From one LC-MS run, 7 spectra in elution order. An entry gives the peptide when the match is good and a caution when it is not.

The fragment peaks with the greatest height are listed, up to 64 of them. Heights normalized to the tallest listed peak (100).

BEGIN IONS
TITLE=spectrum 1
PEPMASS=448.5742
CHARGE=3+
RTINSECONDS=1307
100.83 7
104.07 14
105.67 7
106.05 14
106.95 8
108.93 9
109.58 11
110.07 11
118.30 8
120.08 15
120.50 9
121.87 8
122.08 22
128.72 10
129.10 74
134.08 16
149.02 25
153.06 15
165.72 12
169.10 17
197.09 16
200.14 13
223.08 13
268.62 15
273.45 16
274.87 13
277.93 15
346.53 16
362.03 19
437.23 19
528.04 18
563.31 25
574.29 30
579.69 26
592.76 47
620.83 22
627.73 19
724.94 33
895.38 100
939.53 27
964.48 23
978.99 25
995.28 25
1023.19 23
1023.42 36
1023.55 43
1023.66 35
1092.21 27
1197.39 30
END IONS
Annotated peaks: none made
Likeliest peptide: not identified

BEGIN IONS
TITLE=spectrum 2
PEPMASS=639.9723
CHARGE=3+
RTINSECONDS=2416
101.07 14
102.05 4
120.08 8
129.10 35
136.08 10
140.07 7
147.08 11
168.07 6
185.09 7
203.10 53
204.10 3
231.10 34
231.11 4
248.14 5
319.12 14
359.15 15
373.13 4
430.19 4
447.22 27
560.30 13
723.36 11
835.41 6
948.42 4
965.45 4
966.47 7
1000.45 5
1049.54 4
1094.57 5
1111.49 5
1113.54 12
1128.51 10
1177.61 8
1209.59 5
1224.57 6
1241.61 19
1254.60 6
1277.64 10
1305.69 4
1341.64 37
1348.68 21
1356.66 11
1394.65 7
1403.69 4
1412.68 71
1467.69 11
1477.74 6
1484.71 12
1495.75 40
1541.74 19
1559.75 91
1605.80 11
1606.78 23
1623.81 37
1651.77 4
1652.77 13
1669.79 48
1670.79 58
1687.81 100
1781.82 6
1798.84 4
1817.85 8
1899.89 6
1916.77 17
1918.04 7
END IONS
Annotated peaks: none made
Likeliest peptide: unassigned

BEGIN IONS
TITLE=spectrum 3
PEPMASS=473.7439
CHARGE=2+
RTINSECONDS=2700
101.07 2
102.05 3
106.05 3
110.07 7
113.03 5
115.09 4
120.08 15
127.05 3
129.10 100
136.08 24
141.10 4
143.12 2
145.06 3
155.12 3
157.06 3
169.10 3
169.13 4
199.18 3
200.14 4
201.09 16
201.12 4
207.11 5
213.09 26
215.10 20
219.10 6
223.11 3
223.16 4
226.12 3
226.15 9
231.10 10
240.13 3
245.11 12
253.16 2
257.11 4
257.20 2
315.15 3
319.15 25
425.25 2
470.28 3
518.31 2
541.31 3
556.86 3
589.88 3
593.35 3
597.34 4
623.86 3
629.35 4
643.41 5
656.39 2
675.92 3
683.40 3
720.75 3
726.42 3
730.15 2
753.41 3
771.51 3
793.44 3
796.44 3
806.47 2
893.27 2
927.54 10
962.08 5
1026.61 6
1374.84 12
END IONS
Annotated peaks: none made
Likeliest peptide: unidentified

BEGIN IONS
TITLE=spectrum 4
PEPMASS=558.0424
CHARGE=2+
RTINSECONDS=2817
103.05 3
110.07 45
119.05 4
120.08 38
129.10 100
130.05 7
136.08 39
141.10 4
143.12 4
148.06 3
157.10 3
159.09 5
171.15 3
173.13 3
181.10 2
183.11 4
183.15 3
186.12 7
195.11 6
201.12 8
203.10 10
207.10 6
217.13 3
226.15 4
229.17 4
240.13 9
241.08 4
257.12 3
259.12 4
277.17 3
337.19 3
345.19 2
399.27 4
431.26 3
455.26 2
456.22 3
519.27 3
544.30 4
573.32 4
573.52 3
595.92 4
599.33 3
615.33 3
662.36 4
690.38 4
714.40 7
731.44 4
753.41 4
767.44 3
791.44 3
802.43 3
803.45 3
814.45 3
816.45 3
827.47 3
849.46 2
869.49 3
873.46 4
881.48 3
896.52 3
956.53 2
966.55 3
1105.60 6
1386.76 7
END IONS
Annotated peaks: none made
Likeliest peptide: no confident match

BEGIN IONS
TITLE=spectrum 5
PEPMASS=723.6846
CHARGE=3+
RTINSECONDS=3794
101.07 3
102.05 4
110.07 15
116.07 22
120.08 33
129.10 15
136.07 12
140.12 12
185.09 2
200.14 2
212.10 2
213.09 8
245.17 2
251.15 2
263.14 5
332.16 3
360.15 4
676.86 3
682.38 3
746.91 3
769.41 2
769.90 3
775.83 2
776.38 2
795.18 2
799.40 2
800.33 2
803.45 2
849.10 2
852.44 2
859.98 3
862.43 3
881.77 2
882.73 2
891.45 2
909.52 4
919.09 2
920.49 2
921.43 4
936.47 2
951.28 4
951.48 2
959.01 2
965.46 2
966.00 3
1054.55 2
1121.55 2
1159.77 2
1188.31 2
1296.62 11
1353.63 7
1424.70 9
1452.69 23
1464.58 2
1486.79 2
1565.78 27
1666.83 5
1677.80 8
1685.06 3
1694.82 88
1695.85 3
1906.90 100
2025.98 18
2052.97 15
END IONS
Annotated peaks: 116.07 y1, 263.14 y2, 1296.62 b10, 1353.63 b11, 1452.69 b12, 1565.78 b13, 1694.82 b14, 1906.90 b16, 360.15 y3-H2O, 1677.80 b14-NH3, 1424.70 a12, 1666.83 a14, 185.09 int(PD-CO), 213.09 int(PD), 101.07 imm(Q), 102.05 imm(E), 120.08 imm(F), 136.07 imm(Y)
Likeliest peptide: KGSQYWRFQDGVLEPDFP
ID confidence: very likely, 90%
Close rivals: none in contention
Cleavages seen: 7 of 17 | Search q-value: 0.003

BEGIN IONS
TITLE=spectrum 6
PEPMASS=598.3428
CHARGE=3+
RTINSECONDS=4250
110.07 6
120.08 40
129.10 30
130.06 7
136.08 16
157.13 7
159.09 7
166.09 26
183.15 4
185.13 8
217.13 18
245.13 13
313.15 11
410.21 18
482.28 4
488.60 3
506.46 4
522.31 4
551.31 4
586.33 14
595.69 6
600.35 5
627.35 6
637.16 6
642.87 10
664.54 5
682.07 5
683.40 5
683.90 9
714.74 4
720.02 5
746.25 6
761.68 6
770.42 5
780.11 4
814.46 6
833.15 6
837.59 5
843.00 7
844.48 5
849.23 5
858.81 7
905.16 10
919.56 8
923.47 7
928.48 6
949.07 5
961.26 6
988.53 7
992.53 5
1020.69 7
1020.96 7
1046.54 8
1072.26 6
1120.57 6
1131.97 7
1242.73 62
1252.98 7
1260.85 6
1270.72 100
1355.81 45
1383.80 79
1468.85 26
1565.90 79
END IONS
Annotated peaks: 166.09 y1, 313.15 y2, 814.46 y6, 1468.85 y12, 1565.90 y13, 1270.72 b11, 627.35 b11-NH3 2+, 120.08 imm(F), 136.08 imm(Y), 159.09 imm(W)
Likeliest peptide: NLPIVAGWKKYPLFF
ID confidence: toss-up, 45%
Close rivals: none in contention

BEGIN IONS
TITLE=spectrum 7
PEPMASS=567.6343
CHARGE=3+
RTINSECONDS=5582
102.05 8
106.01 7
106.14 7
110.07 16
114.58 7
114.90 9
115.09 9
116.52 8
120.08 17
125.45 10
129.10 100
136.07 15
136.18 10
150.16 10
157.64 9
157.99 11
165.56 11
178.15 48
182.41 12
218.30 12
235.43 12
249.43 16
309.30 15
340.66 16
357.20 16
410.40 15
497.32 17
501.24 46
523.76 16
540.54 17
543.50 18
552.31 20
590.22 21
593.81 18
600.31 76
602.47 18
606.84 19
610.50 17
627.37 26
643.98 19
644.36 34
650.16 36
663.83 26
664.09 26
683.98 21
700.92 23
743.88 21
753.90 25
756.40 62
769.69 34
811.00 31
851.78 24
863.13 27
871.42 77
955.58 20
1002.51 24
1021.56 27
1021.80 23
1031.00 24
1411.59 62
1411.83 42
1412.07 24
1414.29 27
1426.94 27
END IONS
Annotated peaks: 501.24 y3, 600.31 y4, 756.40 y6, 871.42 y7, 644.36 b6, 1002.51 b10, 357.20 b7-H2O 2+, 136.07 imm(Y)
Likeliest peptide: KDSVTISVDGVVYYR
ID confidence: very likely, 90%
Close rivals: none in contention
Cleavages seen: 6 of 14 | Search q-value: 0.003

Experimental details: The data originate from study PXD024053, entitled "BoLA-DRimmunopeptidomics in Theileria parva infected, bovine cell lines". The specimen is from Bos taurus. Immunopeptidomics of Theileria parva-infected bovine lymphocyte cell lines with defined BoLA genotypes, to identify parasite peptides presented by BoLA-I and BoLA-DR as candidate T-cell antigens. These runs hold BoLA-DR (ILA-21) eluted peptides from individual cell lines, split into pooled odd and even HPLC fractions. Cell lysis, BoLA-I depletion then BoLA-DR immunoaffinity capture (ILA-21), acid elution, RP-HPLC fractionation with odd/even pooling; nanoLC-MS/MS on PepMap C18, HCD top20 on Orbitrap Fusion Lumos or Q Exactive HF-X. These peptides were analyzed without prior protease digestion.